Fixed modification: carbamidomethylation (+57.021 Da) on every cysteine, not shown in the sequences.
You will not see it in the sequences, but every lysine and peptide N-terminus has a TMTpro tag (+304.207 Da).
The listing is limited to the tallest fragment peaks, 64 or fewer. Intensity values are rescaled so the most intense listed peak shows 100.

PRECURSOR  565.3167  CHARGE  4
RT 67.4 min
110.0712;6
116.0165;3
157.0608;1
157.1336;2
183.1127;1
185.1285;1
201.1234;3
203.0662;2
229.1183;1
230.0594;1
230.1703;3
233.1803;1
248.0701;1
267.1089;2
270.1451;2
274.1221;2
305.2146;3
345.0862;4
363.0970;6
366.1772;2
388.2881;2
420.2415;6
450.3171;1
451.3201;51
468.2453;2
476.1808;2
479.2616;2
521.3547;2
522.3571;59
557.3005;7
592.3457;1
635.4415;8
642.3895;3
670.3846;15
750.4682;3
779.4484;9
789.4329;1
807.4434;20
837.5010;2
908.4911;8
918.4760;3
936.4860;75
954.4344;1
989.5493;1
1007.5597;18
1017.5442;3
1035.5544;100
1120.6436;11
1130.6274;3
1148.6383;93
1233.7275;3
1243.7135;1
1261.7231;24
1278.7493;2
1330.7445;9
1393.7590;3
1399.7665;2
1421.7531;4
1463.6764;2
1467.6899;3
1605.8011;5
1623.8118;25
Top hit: DHLHEVLLCSDLAK, probability 0.99
Modified residues: only the fixed ones | Elemental formula: C87[13C]14H166N22[15N]4O29S | Calculated monoisotopic mass: 2257.2386 Da | Mass error: -0.4 ppm | Intensity explained: 94% | Cleavages seen: 13 of 13 | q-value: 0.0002 | Order taken from the database: none
Ion assignments: 110.0712 immonium H | 157.1336 LA-28 internal | 185.1285 LA internal | 201.1234 EV-28 internal | 203.0662 SD internal | 229.1183 EV internal | 230.0594 CS-18 internal | 248.0701 CS internal | 267.1089 HE internal | 270.1451 b2-18^2 | 274.1221 LC internal | 305.2146 whole tag | 345.0862 CSD-18 internal | 363.0970 CSD internal | 366.1772 HEV internal | 420.2415 b1 | 451.3201 y1 | 476.1808 LCSD internal | 479.2616 LHEV internal | 522.3571 y2 | 557.3005 b2 | 635.4415 y3 | 642.3895 a3 | 670.3846 b3 | 750.4682 y4 | 779.4484 a4 | 789.4329 b4-18 | 807.4434 b4 | 837.5010 y5 | 908.4911 a5 | 918.4760 b5-18 | 936.4860 b5 | 1007.5597 a6 | 1017.5442 b6-18 | 1035.5544 b6 | 1120.6436 a7 | 1130.6274 b7-18 | 1148.6383 b7 | 1233.7275 a8 | 1243.7135 b8-18 | 1261.7231 b8 | 1393.7590 a9 | 1421.7531 b9 | 1605.8011 b11-18 | 1623.8118 b11

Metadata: In terms of species, the sample is from Rattus norvegicus. Sample conditions: material: hippocampus; time: young adult (8 weeks old at start); tmt mix: ethanol gavage and water gavage rats; fraction: 2. The digestion used trypsin. Instrument used: Q Exactive HF.